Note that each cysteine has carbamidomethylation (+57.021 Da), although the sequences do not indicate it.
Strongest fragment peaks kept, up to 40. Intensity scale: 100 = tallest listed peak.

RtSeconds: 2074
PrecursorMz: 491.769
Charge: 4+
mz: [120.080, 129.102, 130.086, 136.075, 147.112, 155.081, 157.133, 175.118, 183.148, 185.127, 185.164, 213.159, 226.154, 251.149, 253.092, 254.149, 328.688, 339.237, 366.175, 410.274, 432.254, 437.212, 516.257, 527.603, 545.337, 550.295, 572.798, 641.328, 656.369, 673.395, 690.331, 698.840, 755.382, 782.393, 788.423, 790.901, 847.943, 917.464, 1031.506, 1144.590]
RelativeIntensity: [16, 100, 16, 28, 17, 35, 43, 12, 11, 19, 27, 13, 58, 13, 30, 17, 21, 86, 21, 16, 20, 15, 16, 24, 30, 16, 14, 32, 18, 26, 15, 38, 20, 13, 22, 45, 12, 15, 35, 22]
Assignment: [Carbamyl]-KVLAIDHLNEDQLREK [0.99]
Modifications: carbamylation on the N-terminus; Share of listed intensity explained: 72%; From protein: Troponin T, cardiac muscle (TNNT2, P45379); Protein positions: 227-242; Taxon: Homo sapiens; Precursor neutral mass: 1963.047 Da
Fragment matches: y1-H2O+ = 129.102 | y1-NH3+ = 130.086 | y1+ = 147.112 | internal LA-CO = 157.133 | internal LA = 185.127 | internal VL-CO = 185.164 | internal VL = 213.159 | internal HL = 251.149 | internal DH = 253.092 | b2-NH3+ = 254.149 | y5-NH3++ = 328.688 | internal IDH = 366.175 | y3+ = 432.254 | internal AIDH = 437.212 | y8++ = 516.257 | y13+++ = 527.603 | y4+ = 545.337 | y9++ = 572.798 | y10++ = 641.328 | y5-NH3+ = 656.369 | y5+ = 673.395 | y11-NH3++ = 690.331 | y11++ = 698.840 | y12++ = 755.382 | y13-NH3++ = 782.393 | y6+ = 788.423 | y13++ = 790.901 | y7+ = 917.464 | y8+ = 1031.506 | y9+ = 1144.590

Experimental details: organism=Homo sapiens. Experimental condition: clinical group: histologically normal; time: fetal; material: heart; extract: basic reversed-phase peptide fractionation; method: basic reversed-phase fractionation, LTQ Orbitrap Elite; fraction: 18. Protein digestion was performed with trypsin. Dissociation method: HCD.